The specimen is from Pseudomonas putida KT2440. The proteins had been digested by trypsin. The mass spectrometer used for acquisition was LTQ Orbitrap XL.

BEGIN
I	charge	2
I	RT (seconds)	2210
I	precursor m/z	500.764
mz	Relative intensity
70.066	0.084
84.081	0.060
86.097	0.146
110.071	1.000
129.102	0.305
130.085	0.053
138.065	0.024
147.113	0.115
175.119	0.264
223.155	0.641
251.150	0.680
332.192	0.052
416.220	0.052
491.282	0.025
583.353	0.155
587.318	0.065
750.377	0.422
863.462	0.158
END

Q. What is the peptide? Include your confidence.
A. {"HLYSPAGQK": 0.99}

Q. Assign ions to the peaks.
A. y_1 at 147.113, y_3 at 332.192, y_6 at 587.318, y_7 at 750.377, y_8 at 863.462, b_2 at 251.150, y_1-H2O at 129.102, y_1-NH3 at 130.085, a_2 at 223.155, P immonium at 70.066, K-NH3 immonium at 84.081, L/I immonium at 86.097, H immonium at 110.071

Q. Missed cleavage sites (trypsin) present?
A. Missed cleavages: none.

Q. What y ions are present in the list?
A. y1, y3, y6, y7 and y8.

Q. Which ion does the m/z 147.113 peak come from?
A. m/z 147.113 = y_1; the last residue (K), charge 1+.